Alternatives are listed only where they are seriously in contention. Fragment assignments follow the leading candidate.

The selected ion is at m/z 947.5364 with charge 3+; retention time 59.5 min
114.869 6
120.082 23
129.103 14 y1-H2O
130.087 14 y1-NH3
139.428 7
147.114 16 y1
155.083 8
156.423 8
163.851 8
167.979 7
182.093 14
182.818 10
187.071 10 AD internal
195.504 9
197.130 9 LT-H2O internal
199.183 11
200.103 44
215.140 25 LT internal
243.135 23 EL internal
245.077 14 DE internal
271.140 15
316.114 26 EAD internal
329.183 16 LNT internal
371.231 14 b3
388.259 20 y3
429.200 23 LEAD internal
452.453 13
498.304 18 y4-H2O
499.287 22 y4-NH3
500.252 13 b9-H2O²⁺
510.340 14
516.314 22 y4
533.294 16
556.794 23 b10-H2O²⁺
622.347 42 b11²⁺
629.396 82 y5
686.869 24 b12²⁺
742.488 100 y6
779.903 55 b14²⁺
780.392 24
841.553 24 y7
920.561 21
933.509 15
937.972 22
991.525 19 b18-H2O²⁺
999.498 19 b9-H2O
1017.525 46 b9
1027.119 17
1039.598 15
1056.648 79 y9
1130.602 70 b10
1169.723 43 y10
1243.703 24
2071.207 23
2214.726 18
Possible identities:
- KELTDESLTLLEADILNTVLLQQLK - secure, 99%
Modifications: none
Error: +2.8 ppm
Matched intensity: 70%
Backbone bonds with an ion: 14 of 24
Protein: UBX domain-containing protein 2B (UBXN2B, Q14CS0)
Position in protein: 307-331
Taxon: Homo sapiens
Neutral mass: 2839.587 Da
Order taken from the database: K1-L3, T4-T9, A13-D14, N17-T18, Q23-L24

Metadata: This sample is of Homo sapiens origin. Fragment ions were generated by HCD.